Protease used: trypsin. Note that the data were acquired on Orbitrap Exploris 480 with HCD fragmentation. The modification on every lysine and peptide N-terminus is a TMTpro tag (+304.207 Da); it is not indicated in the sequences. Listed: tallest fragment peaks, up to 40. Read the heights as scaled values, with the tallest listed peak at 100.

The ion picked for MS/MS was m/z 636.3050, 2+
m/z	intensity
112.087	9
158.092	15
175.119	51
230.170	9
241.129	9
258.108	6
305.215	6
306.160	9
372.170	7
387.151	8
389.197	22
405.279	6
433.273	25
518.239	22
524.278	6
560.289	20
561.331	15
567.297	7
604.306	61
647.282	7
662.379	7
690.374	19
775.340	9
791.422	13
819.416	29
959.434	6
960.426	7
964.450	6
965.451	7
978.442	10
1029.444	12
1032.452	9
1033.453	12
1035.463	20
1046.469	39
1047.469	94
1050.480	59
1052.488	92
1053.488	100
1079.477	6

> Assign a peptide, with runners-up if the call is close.
QQEEM[+15.9949]MR [very likely, 95%]

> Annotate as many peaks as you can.
- y1, 175.119
- y2, 306.160
- b1, 433.273
- b2, 561.331
- b3, 690.374
- b4, 819.416
- y1-NH3, 158.092
- y3-CH4SO, 389.197
- y4-CH4SO, 518.239
- y5-CH4SO, 647.282
- y6-CH4SO, 775.340
- b6-H2O, 1079.477
- a1, 405.279
- a3, 662.379
- a4, 791.422
- precursor-CH4SO²⁺, 604.306
- internal-QEE, 387.151
- Imm-R-NH3, 112.087
- intact tag, 305.215

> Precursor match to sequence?
The error is -1.3 ppm, given a calculated m/z of 636.3058.

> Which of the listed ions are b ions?
b1, b2, b3 and b4.